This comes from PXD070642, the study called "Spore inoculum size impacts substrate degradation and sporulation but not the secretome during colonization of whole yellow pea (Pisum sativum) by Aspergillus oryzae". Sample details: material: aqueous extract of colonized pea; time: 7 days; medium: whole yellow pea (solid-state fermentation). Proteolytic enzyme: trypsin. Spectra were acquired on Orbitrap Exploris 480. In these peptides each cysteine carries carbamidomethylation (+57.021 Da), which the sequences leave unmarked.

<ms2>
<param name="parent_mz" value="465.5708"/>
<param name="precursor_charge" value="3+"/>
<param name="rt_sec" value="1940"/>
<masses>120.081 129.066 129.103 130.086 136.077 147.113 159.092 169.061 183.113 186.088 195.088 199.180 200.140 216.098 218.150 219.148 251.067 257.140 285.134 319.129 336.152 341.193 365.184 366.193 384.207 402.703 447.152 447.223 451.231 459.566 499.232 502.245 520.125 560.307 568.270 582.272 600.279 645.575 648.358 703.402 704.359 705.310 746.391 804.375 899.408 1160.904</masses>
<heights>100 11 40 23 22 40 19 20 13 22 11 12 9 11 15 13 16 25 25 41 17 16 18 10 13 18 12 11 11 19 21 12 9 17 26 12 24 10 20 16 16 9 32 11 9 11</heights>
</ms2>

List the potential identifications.
HFVDTFGLHGHK (confident, 99%)

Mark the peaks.
imm F at 120.081 | y1-H2O at 129.103 | y1-NH3 at 130.086 | y1 at 147.113 | HG internal at 195.088 | a2 at 257.140 | b2 at 285.134 | y3 at 341.193 | b3-H2O at 366.193 | b3 at 384.207 | parent-H2O^3 at 459.566 | b4 at 499.232 | b5-H2O at 582.272 | b5 at 600.279 | y6 at 648.358 | b7 at 804.375

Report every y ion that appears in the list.
y1, y3 and y6.

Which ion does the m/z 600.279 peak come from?
The ion observed at m/z 600.279 is b5. It represents the first 5 residues (HFVDT), charge 1+.